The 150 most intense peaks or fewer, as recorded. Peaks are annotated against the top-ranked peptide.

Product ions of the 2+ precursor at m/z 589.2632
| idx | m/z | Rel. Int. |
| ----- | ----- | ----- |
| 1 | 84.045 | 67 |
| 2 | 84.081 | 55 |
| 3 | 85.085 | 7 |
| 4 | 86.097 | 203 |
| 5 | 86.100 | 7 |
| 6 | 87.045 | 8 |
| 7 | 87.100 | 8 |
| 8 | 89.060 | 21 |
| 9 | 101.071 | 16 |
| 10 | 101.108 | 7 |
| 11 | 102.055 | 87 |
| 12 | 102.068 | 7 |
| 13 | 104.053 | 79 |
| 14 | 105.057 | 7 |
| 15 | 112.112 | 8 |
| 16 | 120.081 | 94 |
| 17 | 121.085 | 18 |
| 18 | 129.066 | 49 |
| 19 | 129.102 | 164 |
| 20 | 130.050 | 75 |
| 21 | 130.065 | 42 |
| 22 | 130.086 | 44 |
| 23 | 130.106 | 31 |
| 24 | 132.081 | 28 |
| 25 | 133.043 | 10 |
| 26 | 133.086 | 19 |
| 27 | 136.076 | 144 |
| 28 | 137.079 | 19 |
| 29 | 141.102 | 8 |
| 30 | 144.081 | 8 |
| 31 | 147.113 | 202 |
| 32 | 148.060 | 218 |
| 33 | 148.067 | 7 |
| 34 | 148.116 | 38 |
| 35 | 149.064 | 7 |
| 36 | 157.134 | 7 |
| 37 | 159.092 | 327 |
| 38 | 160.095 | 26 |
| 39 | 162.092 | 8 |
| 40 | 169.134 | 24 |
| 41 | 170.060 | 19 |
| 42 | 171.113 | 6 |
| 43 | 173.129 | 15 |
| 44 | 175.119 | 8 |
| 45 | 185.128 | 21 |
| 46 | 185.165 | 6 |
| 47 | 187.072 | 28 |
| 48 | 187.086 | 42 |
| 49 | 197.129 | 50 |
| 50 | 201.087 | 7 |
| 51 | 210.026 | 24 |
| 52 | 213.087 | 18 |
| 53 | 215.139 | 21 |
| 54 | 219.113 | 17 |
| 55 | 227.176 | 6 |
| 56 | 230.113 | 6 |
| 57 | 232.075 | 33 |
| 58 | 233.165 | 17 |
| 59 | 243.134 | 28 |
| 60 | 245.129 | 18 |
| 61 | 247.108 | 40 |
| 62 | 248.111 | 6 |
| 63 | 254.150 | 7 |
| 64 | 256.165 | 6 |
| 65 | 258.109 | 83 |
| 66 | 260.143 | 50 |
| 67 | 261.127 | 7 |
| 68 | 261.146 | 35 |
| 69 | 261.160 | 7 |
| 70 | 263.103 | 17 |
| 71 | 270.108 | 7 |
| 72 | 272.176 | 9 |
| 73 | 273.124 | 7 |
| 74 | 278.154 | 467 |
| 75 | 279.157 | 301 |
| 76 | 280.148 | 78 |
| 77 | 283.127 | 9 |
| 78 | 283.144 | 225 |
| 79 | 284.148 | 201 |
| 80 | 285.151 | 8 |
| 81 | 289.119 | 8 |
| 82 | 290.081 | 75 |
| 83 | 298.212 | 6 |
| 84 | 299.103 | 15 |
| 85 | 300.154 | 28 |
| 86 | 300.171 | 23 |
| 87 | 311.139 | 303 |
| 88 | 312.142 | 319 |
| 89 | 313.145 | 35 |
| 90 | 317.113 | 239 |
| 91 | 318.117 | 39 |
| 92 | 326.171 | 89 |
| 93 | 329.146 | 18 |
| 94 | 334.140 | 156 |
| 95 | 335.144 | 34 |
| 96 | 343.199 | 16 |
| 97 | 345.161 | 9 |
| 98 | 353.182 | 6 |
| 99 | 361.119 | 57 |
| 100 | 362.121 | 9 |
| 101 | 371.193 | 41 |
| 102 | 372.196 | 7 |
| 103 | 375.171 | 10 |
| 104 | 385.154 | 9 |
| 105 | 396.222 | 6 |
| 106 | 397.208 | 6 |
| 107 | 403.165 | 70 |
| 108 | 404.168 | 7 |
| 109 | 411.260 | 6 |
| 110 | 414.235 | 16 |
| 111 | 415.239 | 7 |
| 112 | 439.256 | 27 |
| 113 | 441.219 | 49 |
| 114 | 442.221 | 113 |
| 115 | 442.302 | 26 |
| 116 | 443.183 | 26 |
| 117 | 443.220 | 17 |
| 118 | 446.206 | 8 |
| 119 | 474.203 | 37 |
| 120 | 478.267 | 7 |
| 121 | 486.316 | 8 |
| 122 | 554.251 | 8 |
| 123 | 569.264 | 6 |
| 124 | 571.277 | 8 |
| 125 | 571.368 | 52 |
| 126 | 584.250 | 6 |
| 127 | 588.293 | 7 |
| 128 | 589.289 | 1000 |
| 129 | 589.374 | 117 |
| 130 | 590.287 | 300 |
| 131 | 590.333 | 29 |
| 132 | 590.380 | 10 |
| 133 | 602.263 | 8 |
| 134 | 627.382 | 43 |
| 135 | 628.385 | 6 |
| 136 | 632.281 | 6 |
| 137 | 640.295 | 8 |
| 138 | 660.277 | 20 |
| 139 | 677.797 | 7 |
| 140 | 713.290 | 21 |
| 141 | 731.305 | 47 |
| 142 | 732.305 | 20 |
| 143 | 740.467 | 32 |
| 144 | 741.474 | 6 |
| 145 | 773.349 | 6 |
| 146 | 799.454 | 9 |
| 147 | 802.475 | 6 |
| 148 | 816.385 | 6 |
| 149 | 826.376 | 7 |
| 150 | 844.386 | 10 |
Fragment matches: [(148.060, "y1 +E"), (334.140, "y2 +W"), (129.066, "b2 +AG"), (258.109, "b3 +E"), (371.193, "b4 +L"), (602.263, "b6 +AC(cam)"), (731.305, "b7 +E"), (844.386, "b8 +I"), (130.050, "y1-H2O"), (353.182, "b4-H2O"), (584.250, "b6-H2O"), (713.290, "b7-H2O"), (826.376, "b8-H2O"), (101.071, "a2"), (230.113, "a3"), (343.199, "a4"), (300.154, "internal GEL"), (345.161, "internal LAC(cam)"), (361.119, "internal AC(cam)E"), (385.154, "internal C(cam)EI-H2O"), (403.165, "internal C(cam)EI"), (474.203, "internal ELAC(cam)"), (84.045, "E-H2O immonium"), (86.097, "L/I immonium"), (102.055, "E immonium"), (133.043, "C(cam) immonium"), (159.092, "W immonium"), (87.100, "L/I immonium+i"), (149.064, "y1+i"), (160.095, "W immonium+i"), (335.144, "y2+i"), (362.121, "internal AC(cam)E+i"), (372.196, "b4+i"), (404.168, "internal C(cam)EI+i"), (732.305, "b7+i")]
Assignment: AGELAC(cam)EIWE
ID confidence: firm
PTMs: carbamidomethylation on C6; Chemical formula: C51H76N12O18S; Theoretical neutral mass: 1176.5121 Da; Precursor mass error: -0.2 ppm; Explained intensity: 22%; Cleavages seen: 7 of 9; Protein match: Acetolactate synthase (ilvB, P73918); Residues: 541-550; Precursor neutral mass: 1176.512 Da; Residues whose order the peaks leave open: A1-G2, A5-C6

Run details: The sample originates from Synechocystis sp. PCC 6803 substr. GT-I. Sample details: strain: PCC 6803 substrain GT-I; material: cells; medium: BG-11; setting: turbidostat photobioreactor, artificial day-night light regime, 7% CO2. Proteins were subjected to digestion with trypsin. Instrument and fragmentation method: Q Exactive HF, HCD.